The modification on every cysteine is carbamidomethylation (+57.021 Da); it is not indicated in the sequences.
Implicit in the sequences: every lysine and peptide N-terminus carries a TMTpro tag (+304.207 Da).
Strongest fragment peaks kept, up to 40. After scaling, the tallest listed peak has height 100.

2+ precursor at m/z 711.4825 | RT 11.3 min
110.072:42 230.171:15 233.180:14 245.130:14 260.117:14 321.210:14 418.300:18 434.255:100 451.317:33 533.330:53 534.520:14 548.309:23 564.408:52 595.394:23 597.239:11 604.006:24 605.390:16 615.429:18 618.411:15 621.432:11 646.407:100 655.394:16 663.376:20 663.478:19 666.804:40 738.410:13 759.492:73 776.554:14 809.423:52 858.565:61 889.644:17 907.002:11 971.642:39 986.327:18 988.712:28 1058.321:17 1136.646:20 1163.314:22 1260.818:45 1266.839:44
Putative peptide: EVLLVLK
Probability: 99%
Matched intensity: 51%
Source protein: Cullin-5 (CUL5, Q93034)
Precursor neutral mass: 1420.950 Da
Order not shown by the fragments: none
Fragment annotation: 451.317 y(1) | 564.408 y(2) | 663.478 y(3) | 776.554 y(4) | 889.644 y(5) | 988.712 y(6) | 434.255 b(1) | 533.330 b(2) | 646.407 b(3) | 759.492 b(4) | 858.565 b(5) | 971.642 b(6) | 618.411 a(3)

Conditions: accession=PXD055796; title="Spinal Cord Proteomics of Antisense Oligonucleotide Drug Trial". The sample was taken from Homo sapiens. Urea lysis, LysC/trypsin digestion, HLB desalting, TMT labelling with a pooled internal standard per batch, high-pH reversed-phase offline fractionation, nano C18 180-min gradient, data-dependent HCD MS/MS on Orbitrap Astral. Sample details: run type: fraction series; material: spinal cord tissue; extract: high-pH reversed-phase peptide fraction; fraction: 23. Proteins were digested with trypsin. Fragment spectra were generated by HCD and measured on Orbitrap Astral.